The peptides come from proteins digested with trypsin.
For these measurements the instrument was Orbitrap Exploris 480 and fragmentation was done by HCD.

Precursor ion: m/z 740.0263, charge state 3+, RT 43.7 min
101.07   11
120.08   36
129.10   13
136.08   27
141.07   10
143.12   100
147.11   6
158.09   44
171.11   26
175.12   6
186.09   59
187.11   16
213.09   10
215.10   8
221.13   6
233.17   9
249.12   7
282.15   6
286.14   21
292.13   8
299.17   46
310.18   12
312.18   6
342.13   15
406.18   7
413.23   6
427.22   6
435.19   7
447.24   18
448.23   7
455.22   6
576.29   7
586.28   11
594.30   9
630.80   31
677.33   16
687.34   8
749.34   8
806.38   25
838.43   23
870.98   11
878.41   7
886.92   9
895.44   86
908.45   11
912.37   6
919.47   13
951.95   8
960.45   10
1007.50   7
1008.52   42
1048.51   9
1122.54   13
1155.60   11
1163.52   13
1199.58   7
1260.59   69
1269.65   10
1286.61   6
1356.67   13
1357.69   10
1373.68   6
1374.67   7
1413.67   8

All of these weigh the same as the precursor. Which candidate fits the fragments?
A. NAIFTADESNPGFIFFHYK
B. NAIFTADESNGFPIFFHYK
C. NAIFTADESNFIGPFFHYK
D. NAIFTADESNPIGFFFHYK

Option C.

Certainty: 0.99
Annotated peaks:
m/z 895.44: y7
m/z 186.09: b2
m/z 299.17: b3
m/z 158.09: a2
m/z 1008.52: y8
m/z 120.08: F immonium
m/z 136.08: Y immonium
m/z 838.43: y6
m/z 447.24: y3
m/z 129.10: y1-H2O
m/z 1356.67: y11
m/z 310.18: y2
m/z 1155.60: y9
m/z 1269.65: y10
m/z 960.45: y16++
m/z 886.92: y15++
m/z 594.30: y4
m/z 951.95: y16-NH3++
m/z 448.23: y7++
m/z 249.12: internal-FT
m/z 878.41: y7-NH3
m/z 435.19: internal-FTAD
m/z 282.15: b3-NH3
m/z 221.13: internal-FT-CO
m/z 147.11: y1
Likely co-fragmented peptide: GIDVDDITHVINYQLPDEIETYTHR [z=4] - b2 171.11, y1 175.12, b3 286.14, y2 312.18, y3 413.23, y4 576.29, y5 677.33, y6 806.38, y7 919.47, y8 1048.51, y10 1260.59